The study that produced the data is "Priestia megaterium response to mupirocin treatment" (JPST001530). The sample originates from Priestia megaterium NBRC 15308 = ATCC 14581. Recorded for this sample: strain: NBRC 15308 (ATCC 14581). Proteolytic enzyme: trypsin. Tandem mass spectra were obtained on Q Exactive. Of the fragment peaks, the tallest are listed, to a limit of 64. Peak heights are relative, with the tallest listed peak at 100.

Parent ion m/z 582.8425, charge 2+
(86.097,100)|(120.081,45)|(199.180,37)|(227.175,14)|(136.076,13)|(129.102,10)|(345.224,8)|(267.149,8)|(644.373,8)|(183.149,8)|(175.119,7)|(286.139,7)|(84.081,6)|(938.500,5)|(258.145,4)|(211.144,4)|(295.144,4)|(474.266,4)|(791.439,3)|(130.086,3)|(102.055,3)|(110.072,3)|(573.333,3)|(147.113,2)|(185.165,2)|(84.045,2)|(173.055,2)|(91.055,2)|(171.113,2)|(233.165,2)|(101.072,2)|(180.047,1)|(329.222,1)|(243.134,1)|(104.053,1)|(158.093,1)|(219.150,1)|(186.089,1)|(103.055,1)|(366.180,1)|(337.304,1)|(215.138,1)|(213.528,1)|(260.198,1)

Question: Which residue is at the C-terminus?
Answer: Arginine, i.e. R.

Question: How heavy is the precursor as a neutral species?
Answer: 1163.670 Da, where the mass equals 2 times (m/z − 1.00728).

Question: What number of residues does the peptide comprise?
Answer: 10 amino acid residues.

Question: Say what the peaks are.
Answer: 84.05 -> immonium E-H2O; 86.10 -> immonium L/I; 102.06 -> immonium E; 120.08 -> immonium F; 158.09 -> y1-NH3; 171.11 -> int. AV; 175.12 -> y1; 199.18 -> a2; 227.18 -> b2; 267.15 -> int. FF-CO; 286.14 -> int. VEG; 295.14 -> int. FF; 345.22 -> y3; 366.18 -> int. FFA; 474.27 -> y4; 573.33 -> y5; 644.37 -> y6; 791.44 -> y7; 938.50 -> y8

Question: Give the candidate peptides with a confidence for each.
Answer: LLFFAVEGIR
Assignment confidence: 99%
Lower-ranked matches: none

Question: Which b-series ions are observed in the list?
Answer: b2.

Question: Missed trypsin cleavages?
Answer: No missed sites.